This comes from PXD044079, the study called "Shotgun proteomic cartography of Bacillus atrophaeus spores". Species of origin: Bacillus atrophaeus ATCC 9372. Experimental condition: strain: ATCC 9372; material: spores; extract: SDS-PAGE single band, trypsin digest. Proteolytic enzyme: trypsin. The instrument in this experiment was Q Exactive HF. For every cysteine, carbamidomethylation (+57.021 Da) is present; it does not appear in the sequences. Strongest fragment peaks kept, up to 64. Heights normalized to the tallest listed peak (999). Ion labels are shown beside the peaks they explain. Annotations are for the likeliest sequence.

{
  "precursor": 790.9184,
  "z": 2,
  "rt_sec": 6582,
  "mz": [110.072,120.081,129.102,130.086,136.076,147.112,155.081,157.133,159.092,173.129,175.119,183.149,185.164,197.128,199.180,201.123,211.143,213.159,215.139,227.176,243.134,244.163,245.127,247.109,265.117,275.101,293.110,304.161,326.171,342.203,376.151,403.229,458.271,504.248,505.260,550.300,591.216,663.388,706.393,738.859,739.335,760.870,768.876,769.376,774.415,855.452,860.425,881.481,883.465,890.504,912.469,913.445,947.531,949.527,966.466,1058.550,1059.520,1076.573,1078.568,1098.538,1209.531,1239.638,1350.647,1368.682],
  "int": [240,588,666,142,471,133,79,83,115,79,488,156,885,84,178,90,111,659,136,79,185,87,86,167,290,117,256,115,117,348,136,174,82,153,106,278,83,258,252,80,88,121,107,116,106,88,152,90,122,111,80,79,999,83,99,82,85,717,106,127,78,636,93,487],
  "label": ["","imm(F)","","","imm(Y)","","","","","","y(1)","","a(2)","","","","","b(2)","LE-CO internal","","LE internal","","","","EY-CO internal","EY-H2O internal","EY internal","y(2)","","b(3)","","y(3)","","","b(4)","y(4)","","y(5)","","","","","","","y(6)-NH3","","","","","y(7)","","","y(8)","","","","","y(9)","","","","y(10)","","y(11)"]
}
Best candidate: VLEYEGVQLFVER (prob. 0.99)
Chemical formula: C73H113N17O22
Calculated monoisotopic mass: 1579.8246 Da
Explained intensity: 61%
Bonds covered: 10 of 12
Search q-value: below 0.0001
Protein: Two-component response regulator (YxdK) (BATR1942_17830, A0ABM5M344)
Residues: 131-143
Species: Bacillus atrophaeus
Order not fixed by the main ion series: V1-L2, V7-Q8